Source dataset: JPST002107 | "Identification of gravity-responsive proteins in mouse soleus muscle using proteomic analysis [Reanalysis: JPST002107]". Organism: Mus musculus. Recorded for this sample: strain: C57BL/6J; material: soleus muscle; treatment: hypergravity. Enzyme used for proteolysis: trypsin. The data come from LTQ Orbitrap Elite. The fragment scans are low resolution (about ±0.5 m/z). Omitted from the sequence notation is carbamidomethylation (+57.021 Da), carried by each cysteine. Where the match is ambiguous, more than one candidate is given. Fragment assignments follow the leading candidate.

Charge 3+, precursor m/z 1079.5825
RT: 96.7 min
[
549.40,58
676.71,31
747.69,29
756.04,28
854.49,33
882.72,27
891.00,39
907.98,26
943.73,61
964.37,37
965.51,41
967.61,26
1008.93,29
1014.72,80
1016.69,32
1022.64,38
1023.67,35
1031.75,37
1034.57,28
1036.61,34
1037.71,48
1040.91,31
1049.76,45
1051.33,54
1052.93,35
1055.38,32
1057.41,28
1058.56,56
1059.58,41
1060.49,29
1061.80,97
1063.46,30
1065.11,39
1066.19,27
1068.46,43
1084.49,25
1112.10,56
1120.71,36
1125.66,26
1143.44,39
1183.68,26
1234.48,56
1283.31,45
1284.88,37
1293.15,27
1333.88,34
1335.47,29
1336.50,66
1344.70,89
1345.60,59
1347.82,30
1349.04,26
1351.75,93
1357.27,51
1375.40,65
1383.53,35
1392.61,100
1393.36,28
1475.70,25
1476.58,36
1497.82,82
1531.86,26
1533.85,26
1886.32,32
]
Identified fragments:
mz,ion
854.49,y8
967.61,y9 +L
1068.46,y10 +T
1125.66,y11 +G
1351.75,y13 +PE
1063.46,y21(2+)
1112.10,y22(2+) +P
1344.70,y27(2+)
549.40,b4
1014.72,b9
943.73,b18(2+)
1392.61,b27(2+)
747.69,b14-18(2+)
Matches: {"(+43.01)-KYTLPPGVDPTLVSSSLSPEGTLTVEAPLPK": "30%", "K(+43.01)YTLPPGVDPTLVSSSLSPEGTLTVEAPLPK": "5%", "other": "65%"}
Localization is not certain.
Observed mass: 3235.726 Da